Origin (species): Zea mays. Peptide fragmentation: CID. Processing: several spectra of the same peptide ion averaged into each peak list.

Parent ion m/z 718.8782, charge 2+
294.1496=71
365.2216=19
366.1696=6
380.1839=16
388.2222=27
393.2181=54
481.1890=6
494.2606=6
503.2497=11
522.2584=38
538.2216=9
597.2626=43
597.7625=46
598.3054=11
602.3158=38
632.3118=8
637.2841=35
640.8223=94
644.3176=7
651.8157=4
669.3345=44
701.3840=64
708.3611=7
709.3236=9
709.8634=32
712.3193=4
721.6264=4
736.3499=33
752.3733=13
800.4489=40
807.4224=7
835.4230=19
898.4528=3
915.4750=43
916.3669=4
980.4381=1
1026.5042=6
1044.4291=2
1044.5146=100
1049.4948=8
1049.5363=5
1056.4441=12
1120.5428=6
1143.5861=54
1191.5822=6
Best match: VGHVEDVVVDAAAR 99%
PTMs: none
Calculated monoisotopic mass: 1435.7419 Da
Share of listed intensity explained: 81%
Fragment matches: [(1044.5146, "y10"), (640.8223, "y12^2"), (294.1496, "b3"), (701.3840, "y7"), (393.2181, "b4"), (1143.5861, "y11"), (669.3345, "y13^2"), (915.4750, "y9"), (800.4489, "y8"), (522.2584, "b5"), (602.3158, "y6"), (637.2841, "b6"), (736.3499, "b7"), (709.8634, "prec-H2O^2"), (388.2222, "y4"), (365.2216, "a4"), (835.4230, "b8"), (503.2497, "y5"), (632.3118, "y12-NH3^2"), (807.4224, "a8"), (708.3611, "a7"), (494.2606, "a5"), (366.1696, "int(HVE)"), (1026.5042, "y10-H2O"), (481.1890, "int(HVED)"), (1120.5428, "b11"), (1191.5822, "b12"), (898.4528, "y9-NH3")]